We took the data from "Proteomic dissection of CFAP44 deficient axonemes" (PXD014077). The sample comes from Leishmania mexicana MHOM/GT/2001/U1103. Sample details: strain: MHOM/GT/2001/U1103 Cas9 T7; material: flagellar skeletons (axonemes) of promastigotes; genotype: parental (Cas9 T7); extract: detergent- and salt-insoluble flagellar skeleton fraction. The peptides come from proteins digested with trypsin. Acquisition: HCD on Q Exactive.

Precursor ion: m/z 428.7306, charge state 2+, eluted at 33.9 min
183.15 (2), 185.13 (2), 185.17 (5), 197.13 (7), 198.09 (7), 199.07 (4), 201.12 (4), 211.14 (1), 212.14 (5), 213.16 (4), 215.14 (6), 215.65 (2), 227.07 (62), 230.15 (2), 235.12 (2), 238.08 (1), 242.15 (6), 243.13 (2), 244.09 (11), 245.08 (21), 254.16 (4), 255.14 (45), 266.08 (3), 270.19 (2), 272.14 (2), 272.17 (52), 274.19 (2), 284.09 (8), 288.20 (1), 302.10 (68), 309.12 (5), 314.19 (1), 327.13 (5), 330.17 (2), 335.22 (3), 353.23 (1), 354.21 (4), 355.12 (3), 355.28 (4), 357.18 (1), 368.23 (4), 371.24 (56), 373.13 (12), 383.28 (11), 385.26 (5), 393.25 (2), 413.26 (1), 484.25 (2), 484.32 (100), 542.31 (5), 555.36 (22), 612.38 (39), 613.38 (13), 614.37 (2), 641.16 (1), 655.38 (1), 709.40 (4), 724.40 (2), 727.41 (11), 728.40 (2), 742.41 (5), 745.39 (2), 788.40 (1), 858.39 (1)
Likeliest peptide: (+42.01)-SDGAIVPR, probability 99%
Elemental formula: C36H61N11O13
Mass error: +1.9 ppm
Cleavages seen: 6 of 7
From protein: Uncharacterized protein (LMXM_23_0080, E9AW08)
Neutral mass: 855.447 Da
Order not fixed by the main ion series: P7-R8
Fragment assignments: internal AI = 185.13 | internal IV-CO = 185.17 | internal VP = 197.13 | internal IV = 213.16 | b2-H2O+ = 227.07 | internal GAI = 242.15 | internal DGA = 244.09 | b2+ = 245.08 | y2-H2O+ = 254.16 | y2-NH3+ = 255.14 | y2+ = 272.17 | b3-H2O+ = 284.09 | b3+ = 302.10 | y3-H2O+ = 353.23 | y3-NH3+ = 354.21 | b4-H2O+ = 355.12 | internal DGAI = 357.18 | y3+ = 371.24 | b4+ = 373.13 | y4+ = 484.32 | y5+ = 555.36 | y6+ = 612.38 | y7-H2O+ = 709.40 | y7+ = 727.41